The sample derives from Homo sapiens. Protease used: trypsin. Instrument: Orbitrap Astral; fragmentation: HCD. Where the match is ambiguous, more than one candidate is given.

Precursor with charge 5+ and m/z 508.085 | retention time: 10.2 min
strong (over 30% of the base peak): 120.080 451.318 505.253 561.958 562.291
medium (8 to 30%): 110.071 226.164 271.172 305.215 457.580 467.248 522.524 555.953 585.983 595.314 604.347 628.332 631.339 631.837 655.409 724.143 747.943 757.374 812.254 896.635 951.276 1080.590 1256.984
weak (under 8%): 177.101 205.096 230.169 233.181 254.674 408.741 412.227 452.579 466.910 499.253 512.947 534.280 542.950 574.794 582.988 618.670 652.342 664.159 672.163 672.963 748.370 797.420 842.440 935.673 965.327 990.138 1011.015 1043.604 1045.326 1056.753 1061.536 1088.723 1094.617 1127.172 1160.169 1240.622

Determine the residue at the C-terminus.
Lysine (K)

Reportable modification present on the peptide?
Yes, as follows: a TMTpro tag on the N-terminus, carbamidomethylation on C6 and a TMTpro tag on K17.

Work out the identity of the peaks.
y1+ (451.318); y1++ (226.164); y2++ (254.674); y3+ (655.409); b4++ (408.741); b7++ (574.794); b8++ (631.339); b9+++ (466.910); b10++ (757.374); b10+++ (505.253); b11+++ (542.950); b12++ (842.440); b12+++ (561.958); b10-H2O++ (748.370); int. FG-CO (177.101); int. FG (205.096); immonium H (110.071); immonium F (120.080); whole tag (305.215); b9+++ 13C (467.248); b12+++ 13C (562.291); b8++ 13C (631.837)

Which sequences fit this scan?
* [TMTpro]-VQFHTC[Carbamidomethyl]AIHDLGVVFGK[TMTpro] [99%]

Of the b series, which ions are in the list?
b4, b7, b8, b9, b10, b11 and b12.

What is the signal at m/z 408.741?
The ion observed at m/z 408.741 is b4++. It represents the first 4 residues (VQFH), charge 2+.